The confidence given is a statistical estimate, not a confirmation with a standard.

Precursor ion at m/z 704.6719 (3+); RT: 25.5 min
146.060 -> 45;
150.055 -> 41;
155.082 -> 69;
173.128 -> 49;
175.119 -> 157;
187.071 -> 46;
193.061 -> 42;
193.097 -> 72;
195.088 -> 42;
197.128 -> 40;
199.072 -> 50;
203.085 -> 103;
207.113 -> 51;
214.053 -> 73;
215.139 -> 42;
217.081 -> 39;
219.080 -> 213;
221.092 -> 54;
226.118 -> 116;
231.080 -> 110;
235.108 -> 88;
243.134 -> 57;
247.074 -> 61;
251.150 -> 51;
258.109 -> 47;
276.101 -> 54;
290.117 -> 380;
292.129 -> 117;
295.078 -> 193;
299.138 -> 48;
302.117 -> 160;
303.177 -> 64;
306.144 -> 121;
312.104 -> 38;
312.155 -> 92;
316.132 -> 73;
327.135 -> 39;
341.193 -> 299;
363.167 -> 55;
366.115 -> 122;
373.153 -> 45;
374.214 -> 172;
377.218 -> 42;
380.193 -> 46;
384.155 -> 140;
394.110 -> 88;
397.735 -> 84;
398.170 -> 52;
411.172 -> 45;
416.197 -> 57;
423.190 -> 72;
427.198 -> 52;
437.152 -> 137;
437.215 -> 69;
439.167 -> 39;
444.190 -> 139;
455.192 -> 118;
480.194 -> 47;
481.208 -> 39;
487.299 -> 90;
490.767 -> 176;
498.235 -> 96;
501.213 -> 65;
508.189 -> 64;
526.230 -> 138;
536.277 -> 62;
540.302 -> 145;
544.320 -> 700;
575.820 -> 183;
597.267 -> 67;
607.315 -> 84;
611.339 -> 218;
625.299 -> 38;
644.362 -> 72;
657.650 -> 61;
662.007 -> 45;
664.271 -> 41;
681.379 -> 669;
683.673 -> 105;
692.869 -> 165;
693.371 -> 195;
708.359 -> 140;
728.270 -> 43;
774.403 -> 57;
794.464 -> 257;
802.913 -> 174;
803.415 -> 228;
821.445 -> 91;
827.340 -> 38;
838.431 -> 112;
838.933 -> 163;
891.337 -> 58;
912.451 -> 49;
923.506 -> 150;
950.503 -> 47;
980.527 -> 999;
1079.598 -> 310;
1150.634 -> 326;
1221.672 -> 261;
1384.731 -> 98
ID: AAM[Oxidation]M[Oxidation]AGYYAAVGEIHGLAQR
Confidence: 99%
Modifications: oxidation on M3 and oxidation on M4
Elemental formula: C91H142N26O28S2
Precursor error: +0.5 ppm
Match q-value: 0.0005
Protein match: Indolepyruvate oxidoreductase subunit IorB (IOR)(Indolepyruvate ferredoxin oxidoreductase subunit beta) (COPRO5265_1172, B5Y9N3)
Position in protein: 28-47
Stretches of unproven order: A1-M3
Fragment annotation: 175.119 y1, 303.177 y2, 374.214 y3, 487.299 y4, 544.320 y5, 681.379 y6, 341.193 y6++, 794.464 y7, 397.735 y7++, 923.506 y8, 980.527 y9, 490.767 y9++, 1079.598 y10, 540.302 y10++, 1150.634 y11, 575.820 y11++, 1221.672 y12, 611.339 y12++, 1384.731 y13, 692.869 y13++, 774.403 y14++, 802.913 y15++, 838.431 y16++, 290.117 b3, 437.152 b4, 508.189 b5, 728.270 b7, 891.337 b8, 226.118 b3-CH4SO, 373.153 b4-CH4SO, 444.190 b5-CH4SO, 501.213 b6-CH4SO, 827.340 b8-CH4SO, 480.194 a5, 187.071 int. GE, 193.097 int. GY-CO, 195.088 int. HG, 207.113 int. YA-CO, 215.139 int. EI-CO, 219.080 int. AM[Oxidation], 221.092 int. GY, 235.108 int. YA, 243.134 int. EI, 251.150 int. IH, 276.101 int. M[Oxidation]AG, 292.129 int. AGY, 295.078 int. M[Oxidation]M[Oxidation], 299.138 int. YY-CO, 306.144 int. YAA, 327.135 int. YY, 366.115 int. AM[Oxidation]M[Oxidation], 380.193 int. EIH, 384.155 int. GYY, 398.170 int. YYA, 437.215 int. GEIH, 439.167 int. M[Oxidation]AGY, 455.192 int. AGYY, 693.371 y13++ M+1, 803.415 y15++ M+1, 838.933 y16++ M+1

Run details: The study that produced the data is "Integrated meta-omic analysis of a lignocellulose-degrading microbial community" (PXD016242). Conditions of this sample: organism: SEM1b microbial consortium (Ruminiclostridium thermocellum, Coprothermobacter proteolyticus, Methanothermobacter thermautotrophicus and others); material: cells from culture; medium: spruce cellulose medium; time: 13 h. Cleaved with trypsin. Spectra were recorded on Q Exactive using HCD fragmentation.